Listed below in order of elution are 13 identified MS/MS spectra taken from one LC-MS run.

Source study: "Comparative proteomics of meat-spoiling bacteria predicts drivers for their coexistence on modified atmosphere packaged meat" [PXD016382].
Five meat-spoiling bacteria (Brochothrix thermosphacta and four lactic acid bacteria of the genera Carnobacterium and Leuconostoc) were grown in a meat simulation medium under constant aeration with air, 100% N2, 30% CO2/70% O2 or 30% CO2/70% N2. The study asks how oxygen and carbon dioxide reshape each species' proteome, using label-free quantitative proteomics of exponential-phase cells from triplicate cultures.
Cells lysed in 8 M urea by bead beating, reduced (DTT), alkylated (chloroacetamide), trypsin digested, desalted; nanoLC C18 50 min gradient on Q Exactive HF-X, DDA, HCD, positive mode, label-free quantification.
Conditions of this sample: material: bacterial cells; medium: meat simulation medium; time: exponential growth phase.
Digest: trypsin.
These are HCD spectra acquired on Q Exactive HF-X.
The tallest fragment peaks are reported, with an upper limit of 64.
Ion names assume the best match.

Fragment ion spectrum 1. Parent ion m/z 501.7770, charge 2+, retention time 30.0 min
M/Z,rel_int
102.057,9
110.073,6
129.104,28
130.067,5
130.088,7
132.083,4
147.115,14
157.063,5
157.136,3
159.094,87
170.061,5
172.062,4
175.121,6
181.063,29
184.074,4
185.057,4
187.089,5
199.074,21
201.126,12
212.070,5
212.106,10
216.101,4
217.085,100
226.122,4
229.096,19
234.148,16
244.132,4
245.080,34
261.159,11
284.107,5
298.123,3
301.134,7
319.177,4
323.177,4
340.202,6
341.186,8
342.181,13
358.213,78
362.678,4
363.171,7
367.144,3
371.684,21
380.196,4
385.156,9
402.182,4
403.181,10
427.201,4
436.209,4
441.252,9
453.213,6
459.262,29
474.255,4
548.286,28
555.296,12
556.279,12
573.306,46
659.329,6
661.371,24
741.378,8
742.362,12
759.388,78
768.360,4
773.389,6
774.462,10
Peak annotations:
y5+: 548.286
y6+: 661.371
b2+: 229.096
b3+: 342.181
y7+: 774.462
y1+: 175.121
b2-NH3+: 212.070
y3+: 319.177
Putative IDs:
  NNLITQGSR (very likely)
Probable co-eluting peptide: DEWNTPNK (2+), giving y1+ 147.115, b2+ 245.080, y2+ 261.159, y3+ 358.213, y4+ 459.262, y5+ 573.306, y6+ 759.388

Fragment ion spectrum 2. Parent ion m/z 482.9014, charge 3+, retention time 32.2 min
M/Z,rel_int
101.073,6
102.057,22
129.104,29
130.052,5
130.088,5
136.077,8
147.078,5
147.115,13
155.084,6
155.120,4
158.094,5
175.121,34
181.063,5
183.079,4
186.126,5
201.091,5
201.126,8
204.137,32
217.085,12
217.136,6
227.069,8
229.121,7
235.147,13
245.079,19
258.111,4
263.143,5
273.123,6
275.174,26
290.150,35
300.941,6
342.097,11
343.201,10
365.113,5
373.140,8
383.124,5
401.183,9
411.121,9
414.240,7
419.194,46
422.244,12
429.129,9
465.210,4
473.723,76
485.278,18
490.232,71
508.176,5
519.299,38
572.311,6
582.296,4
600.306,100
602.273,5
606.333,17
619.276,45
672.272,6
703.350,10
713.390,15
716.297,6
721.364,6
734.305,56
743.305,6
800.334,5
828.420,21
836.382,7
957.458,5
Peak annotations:
b6+: 600.306
y4+: 490.232
y6+: 734.305
y3+: 419.194
y5+: 619.276
y2+: 290.150
y1+: 175.121
immonium E: 102.057
b8+: 828.420
internal DE: 245.079
b5+: 485.278
b7+: 713.390
internal DE-CO: 217.085
b3+: 343.201
y3-H2O+: 401.183
internal DE-H2O: 227.069
internal DI-CO: 201.126
internal DAAD: 373.140
internal DI: 229.121
b4+: 414.240
y6-H2O+: 716.297
y2-NH3+: 273.123
a6+: 572.311
b9+: 957.458
y1-NH3+: 158.094
internal EA: 201.091
b6-H2O+: 582.296
internal DAA: 258.111
internal EA-H2O: 183.079
Putative IDs:
  KVDAADIDEAEDR (near certain)

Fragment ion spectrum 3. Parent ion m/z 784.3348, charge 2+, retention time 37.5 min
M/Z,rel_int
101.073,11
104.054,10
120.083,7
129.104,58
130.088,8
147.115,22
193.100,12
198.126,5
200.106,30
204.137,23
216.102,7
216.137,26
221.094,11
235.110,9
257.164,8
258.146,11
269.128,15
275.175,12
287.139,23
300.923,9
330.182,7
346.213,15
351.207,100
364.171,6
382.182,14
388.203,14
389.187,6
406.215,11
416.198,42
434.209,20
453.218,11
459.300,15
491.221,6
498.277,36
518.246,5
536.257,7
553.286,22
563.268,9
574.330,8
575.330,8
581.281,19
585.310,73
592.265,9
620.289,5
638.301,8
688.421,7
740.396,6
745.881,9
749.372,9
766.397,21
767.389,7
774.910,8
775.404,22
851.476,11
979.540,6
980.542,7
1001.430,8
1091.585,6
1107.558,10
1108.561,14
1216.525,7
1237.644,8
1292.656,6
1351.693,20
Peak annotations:
y1-H2O+: 129.104
y1+: 147.115
a2+: 193.100
immonium Q: 101.073
b2+: 221.094
immonium M: 104.054
y5+: 592.265
y1-NH3+: 130.088
y8+: 1001.430
y10+: 1216.525
y4+: 491.221
Putative IDs:
  GYMSQYM(ox)VTDNDK (very likely)
Probable co-eluting peptide: SKNEQQYLDLAQK (2+), giving b2+ 216.137, y2+ 275.175, b3+ 330.182, y3+ 346.213, y4+ 459.300, y5+ 574.330

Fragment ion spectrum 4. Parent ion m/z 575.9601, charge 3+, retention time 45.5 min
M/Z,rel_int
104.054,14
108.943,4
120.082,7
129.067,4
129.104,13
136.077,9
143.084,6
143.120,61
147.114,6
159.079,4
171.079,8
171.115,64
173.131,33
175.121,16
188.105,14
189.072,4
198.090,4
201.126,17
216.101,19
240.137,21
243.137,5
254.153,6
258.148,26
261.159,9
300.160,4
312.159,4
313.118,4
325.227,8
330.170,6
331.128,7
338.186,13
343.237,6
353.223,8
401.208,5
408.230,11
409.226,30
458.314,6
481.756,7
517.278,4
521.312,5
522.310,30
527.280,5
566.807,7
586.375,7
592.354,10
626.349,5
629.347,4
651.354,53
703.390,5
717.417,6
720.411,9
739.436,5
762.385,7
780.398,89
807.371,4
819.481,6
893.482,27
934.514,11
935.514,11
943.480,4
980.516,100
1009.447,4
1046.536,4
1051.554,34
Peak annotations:
a2+: 201.126
y1+: 175.121
immonium M: 104.054
y5+: 586.375
y4+: 458.314
y6+: 717.417
b3+: 330.170
b7+: 807.371
b3-H2O+: 312.159
b9+: 1009.447
y9++: 517.278
Putative IDs:
  IDTHPENMAMQAVIR (very likely)
Probable co-eluting peptide: NTDVQALFNK (2+), giving y1+ 147.114, b2+ 216.101, y2+ 261.159, b3+ 331.128, y3+ 408.230, y4+ 521.312, y5+ 592.354, y6+ 720.411, y7+ 819.481, y8+ 934.514

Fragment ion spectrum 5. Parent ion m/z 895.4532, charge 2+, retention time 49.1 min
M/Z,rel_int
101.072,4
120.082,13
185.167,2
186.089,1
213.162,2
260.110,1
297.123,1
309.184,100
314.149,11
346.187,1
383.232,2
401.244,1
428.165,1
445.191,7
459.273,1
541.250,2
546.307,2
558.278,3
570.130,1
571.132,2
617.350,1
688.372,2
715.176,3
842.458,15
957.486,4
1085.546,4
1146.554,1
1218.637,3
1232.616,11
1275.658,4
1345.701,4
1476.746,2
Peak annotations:
y8+: 842.458
immonium F: 120.082
b3+: 314.149
y11+: 1232.616
b4+: 445.191
immonium Q: 101.072
y9+: 957.486
y10+: 1085.546
y12+: 1345.701
b5+: 558.278
y13+: 1476.746
y5+: 546.307
b5-NH3+: 541.250
b3-NH3+: 297.123
y3+: 346.187
b2+: 186.089
b4-NH3+: 428.165
y6+: 617.350
y4+: 459.273
Putative IDs:
  NAQMIFQDPQASLNGR (very likely)

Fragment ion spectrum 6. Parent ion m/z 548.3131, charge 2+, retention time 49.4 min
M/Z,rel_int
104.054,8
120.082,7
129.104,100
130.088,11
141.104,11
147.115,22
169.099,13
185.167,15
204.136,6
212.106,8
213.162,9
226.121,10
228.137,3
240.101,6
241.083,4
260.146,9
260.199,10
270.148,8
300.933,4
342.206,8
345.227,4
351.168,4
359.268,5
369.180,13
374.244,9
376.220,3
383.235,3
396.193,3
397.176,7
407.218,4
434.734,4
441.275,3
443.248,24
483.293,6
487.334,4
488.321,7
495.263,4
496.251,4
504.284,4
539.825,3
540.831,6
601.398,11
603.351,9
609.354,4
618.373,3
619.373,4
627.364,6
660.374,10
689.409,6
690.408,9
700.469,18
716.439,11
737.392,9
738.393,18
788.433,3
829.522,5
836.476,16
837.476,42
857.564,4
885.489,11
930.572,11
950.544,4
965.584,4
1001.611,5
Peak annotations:
y1-H2O+: 129.104
y1+: 147.115
y8+: 836.476
y1-NH3+: 130.088
b2+: 260.146
y4+: 374.244
immonium M: 104.054
immonium F: 120.082
y2+: 204.136
y7+: 689.409
y5+: 487.334
b3+: 407.218
y6+: 618.373
Putative IDs:
  MKFAMIGLGK (near certain)

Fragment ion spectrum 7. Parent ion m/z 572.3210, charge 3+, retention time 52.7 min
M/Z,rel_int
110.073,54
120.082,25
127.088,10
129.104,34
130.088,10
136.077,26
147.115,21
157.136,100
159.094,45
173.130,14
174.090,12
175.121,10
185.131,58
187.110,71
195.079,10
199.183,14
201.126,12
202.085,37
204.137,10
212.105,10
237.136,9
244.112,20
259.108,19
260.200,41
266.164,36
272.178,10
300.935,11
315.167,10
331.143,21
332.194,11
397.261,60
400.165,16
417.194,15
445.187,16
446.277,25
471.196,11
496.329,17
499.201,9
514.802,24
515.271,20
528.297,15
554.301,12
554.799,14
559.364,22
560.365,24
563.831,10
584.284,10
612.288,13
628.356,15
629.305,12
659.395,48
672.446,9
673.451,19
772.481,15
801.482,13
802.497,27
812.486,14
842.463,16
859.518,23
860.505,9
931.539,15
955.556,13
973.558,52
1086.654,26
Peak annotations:
a2+: 157.136
y3+: 397.261
b2+: 185.131
immonium H: 110.073
y8+: 973.558
y5+: 659.395
immonium W: 159.094
y2+: 260.200
internal NS: 202.085
internal HK: 266.164
immonium Y: 136.077
y7+: 859.518
internal SGW: 331.143
internal GW: 244.112
internal NSG: 259.108
y4+: 496.329
internal NSGW: 445.187
internal YVHK: 528.297
y10-NH3++: 628.356
y6+: 772.481
internal SI-CO: 173.130
b6-NH3+: 612.288
internal SI: 201.126
internal NS-CO: 174.090
b6+: 629.305
internal INS: 315.167
internal VH: 237.136
Putative IDs:
  LANSGWINSIYVHKI (near certain)

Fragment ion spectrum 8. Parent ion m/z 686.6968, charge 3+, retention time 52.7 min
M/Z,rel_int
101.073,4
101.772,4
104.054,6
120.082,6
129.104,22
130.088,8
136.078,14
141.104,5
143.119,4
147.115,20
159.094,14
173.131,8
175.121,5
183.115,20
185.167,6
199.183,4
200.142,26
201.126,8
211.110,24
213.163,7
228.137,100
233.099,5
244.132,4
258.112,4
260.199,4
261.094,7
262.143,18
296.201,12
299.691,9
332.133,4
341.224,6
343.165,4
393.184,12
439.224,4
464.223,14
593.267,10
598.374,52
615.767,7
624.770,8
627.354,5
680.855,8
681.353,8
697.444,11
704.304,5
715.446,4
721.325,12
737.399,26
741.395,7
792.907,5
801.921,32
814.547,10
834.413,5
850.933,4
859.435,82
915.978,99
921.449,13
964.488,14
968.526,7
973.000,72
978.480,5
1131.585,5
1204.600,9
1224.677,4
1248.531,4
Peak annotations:
b2+: 228.137
y16++: 915.978
y15++: 859.435
y17++: 973.000
y14++: 801.921
a2+: 200.142
y13++: 737.399
b2-NH3+: 211.110
y1-H2O+: 129.104
y1+: 147.115
internal SI-H2O: 183.115
y2+: 262.143
y17-NH3++: 964.488
y4+: 464.223
y8+: 921.449
y3+: 393.184
y6+: 721.325
y5+: 593.267
y11+: 1204.600
internal SI: 201.126
internal SI-CO: 173.131
y1-NH3+: 130.088
b6-NH3+: 681.353
y12++: 680.855
b3+: 341.224
immonium M: 104.054
y6-NH3+: 704.304
y7+: 834.413
b4-NH3+: 439.224
b11+: 1224.677
internal NID: 343.165
internal EAM: 332.133
immonium Q: 101.073
internal QE: 258.112
y2-H2O+: 244.132
Putative IDs:
  INIDELRPSVSIQEAMDK (near certain)

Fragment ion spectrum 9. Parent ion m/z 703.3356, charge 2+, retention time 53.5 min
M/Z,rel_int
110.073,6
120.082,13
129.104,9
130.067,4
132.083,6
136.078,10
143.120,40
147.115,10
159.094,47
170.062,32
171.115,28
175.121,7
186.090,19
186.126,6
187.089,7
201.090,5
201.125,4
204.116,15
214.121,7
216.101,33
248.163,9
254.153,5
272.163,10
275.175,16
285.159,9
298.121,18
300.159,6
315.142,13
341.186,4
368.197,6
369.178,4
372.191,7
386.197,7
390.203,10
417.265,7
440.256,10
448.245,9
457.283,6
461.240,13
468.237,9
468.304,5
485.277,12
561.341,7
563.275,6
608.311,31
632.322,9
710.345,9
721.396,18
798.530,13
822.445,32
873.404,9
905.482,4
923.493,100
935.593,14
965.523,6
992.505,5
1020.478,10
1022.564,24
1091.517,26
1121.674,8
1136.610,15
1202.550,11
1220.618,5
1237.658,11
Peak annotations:
immonium W: 159.094
y9+: 1091.517
b2-NH3+: 298.121
immonium F: 120.082
y10-NH3+: 1202.550
immonium Y: 136.078
y1+: 147.115
y8+: 1020.478
y7+: 873.404
y4+: 448.245
y1-H2O+: 129.104
y6+: 710.345
y2+: 248.163
y5+: 563.275
Putative IDs:
  WQAFYFDAETK (near certain)

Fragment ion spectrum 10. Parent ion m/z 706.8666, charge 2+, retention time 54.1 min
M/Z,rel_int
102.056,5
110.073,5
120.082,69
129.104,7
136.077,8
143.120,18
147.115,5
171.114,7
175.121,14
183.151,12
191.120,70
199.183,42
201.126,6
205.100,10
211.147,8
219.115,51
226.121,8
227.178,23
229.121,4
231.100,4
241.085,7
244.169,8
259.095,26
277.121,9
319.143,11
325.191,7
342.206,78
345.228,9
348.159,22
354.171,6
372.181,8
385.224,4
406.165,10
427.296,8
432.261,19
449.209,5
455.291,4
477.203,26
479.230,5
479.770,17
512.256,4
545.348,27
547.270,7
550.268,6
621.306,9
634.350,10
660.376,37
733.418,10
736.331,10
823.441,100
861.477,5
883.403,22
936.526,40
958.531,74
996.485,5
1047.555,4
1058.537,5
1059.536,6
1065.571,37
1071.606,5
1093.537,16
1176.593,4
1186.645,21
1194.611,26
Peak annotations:
y7+: 823.441
a2+: 191.120
immonium F: 120.082
b2+: 219.115
y8+: 936.526
y6+: 660.376
y9+: 1065.571
y5+: 545.348
y10+: 1194.611
internal EE: 259.095
b4+: 477.203
b3+: 348.159
y4+: 432.261
internal AV-CO: 143.120
y1+: 175.121
internal FEE: 406.165
y3+: 345.228
internal FE: 277.121
immonium Y: 136.077
internal EEI: 372.181
internal EE-H2O: 241.085
internal AV: 171.114
internal LS: 201.126
internal EEI-H2O: 354.171
a4+: 449.209
immonium E: 102.056
internal DL: 229.121
y10-H2O+: 1176.593
y9-H2O+: 1047.555
internal EE-CO: 231.100
Putative IDs:
  AFEEIYDLSAVR (near certain)
Probable co-eluting peptide: LIDLPQVSSLAEK (2+), giving y1+ 147.115, b2+ 227.178, b3+ 342.206, b4+ 455.291, y6+ 634.350, y7+ 733.418, y8+ 861.477, y9+ 958.531, y11+ 1186.645

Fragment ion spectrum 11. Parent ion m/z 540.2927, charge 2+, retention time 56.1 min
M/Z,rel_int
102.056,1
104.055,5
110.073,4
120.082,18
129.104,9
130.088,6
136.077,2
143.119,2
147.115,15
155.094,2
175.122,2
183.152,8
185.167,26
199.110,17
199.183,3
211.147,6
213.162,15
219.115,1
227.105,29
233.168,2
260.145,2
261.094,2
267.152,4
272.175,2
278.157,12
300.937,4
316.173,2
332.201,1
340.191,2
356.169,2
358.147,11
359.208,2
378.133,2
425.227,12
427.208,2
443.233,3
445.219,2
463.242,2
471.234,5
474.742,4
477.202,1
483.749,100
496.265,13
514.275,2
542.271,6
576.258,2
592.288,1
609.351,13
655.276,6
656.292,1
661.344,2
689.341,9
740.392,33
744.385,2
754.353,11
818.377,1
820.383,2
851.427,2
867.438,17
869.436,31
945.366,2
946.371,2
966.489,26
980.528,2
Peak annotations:
y8++: 483.749
y6+: 740.392
y7+: 869.436
internal PE: 227.105
y8+: 966.489
immonium F: 120.082
internal PE-CO: 199.110
y1+: 147.115
y4+: 496.265
y5+: 609.351
y2+: 278.157
y3+: 425.227
internal PEM: 358.147
y1-H2O+: 129.104
internal PEMIAF: 689.341
a2+: 183.152
b2+: 211.147
y1-NH3+: 130.088
internal PEMIA: 542.271
immonium M: 104.055
b4+: 471.234
y8-H2O++: 474.742
b3+: 340.191
internal MIA: 316.173
y7-H2O+: 851.427
internal EMIA: 445.219
internal MIAF: 463.242
y2-H2O+: 260.145
internal EM: 261.094
immonium E: 102.056
internal IAF: 332.201
internal AF: 219.115
Putative IDs:
  IPEMIAFMK (near certain)

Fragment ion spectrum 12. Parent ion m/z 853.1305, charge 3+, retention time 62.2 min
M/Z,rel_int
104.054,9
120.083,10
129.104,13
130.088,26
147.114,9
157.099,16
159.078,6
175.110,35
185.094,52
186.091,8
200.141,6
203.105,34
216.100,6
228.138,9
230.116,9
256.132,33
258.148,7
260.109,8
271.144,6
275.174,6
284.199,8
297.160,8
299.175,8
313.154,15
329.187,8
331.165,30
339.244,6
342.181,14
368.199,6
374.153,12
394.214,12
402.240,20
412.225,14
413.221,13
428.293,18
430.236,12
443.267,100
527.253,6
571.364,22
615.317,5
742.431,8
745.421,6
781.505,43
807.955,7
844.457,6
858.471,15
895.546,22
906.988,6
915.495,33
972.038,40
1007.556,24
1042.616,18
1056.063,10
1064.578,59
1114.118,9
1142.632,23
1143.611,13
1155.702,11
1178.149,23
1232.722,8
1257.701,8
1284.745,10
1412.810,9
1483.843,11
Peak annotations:
y4+: 443.267
y19++: 1064.578
b2-H2O+: 185.094
y7+: 781.505
y17++: 972.038
a2+: 175.110
b2+: 203.105
b3-H2O+: 256.132
y16++: 915.495
b4+: 331.165
y1-NH3+: 130.088
y18++: 1007.556
y21++: 1142.632
y22++: 1178.149
y5+: 571.364
y8+: 895.546
a5+: 402.240
y9+: 1042.616
internal GV: 157.099
b4-H2O+: 313.154
y15++: 858.471
b5-H2O+: 412.225
internal AGVN: 342.181
y1-H2O+: 129.104
internal NALN: 413.221
b5+: 430.236
y10+: 1155.702
y13+: 1483.843
immonium F: 120.083
y11+: 1284.745
y19-NH3++: 1056.063
y20++: 1114.118
y1+: 147.114
immonium M: 104.054
internal TAG: 230.116
y12+: 1412.810
internal LN: 228.138
y13++: 742.431
internal NA: 186.091
internal PAQ: 297.160
y3-NH3+: 329.187
internal NAL: 299.175
y14++: 807.955
y2-NH3+: 258.148
internal PIK: 339.244
b6-NH3+: 527.253
y2+: 275.174
internal NT: 216.100
y16-NH3++: 906.988
internal GVN: 271.144
internal LN-CO: 200.141
b7+: 615.317
Putative IDs:
  TTAGVNALNTMAQELFNPIKPAQK (near certain)

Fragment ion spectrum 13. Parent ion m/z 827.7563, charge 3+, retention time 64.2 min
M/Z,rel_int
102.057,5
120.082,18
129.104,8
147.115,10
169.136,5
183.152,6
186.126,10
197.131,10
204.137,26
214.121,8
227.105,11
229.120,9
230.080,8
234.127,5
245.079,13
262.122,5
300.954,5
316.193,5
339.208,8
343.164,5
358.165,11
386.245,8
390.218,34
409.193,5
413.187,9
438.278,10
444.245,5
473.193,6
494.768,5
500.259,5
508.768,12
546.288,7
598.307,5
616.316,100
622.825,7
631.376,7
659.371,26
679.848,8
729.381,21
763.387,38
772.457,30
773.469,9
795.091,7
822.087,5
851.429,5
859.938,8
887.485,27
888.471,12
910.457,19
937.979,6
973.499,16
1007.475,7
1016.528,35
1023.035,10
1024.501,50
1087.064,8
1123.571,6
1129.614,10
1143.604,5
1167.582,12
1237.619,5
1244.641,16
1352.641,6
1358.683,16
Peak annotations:
y5+: 616.316
y8+: 1024.501
y6+: 763.387
b8+: 1016.528
y3+: 390.218
b6+: 772.457
b7+: 887.485
b5+: 659.371
y2+: 204.137
b12++: 729.381
y7+: 910.457
immonium F: 120.082
b11+: 1358.683
b10+: 1244.641
internal DE: 245.079
b8++: 508.768
internal PE: 227.105
internal LDE: 358.165
y2-H2O+: 186.126
b9+: 1129.614
y1+: 147.115
internal PEW: 413.187
internal LD: 229.120
internal DN: 230.080
y1-H2O+: 129.104
internal NV: 214.121
b14++: 859.938
b11++: 679.848
b4+: 546.288
b10++: 622.825
a5+: 631.376
y8-NH3+: 1007.475
y9+: 1123.571
internal DELD: 473.193
y11+: 1352.641
internal NF-CO: 234.127
internal NFF: 409.193
p-NH3+++: 822.087
internal NF: 262.122
internal LDN: 343.164
b14-NH3++: 851.429
b7++: 444.245
y5-H2O+: 598.307
b8-NH3++: 500.259
y10+: 1237.619
immonium E: 102.057
Putative IDs:
  FRQNILDELDNVNFFPEWGK (near certain)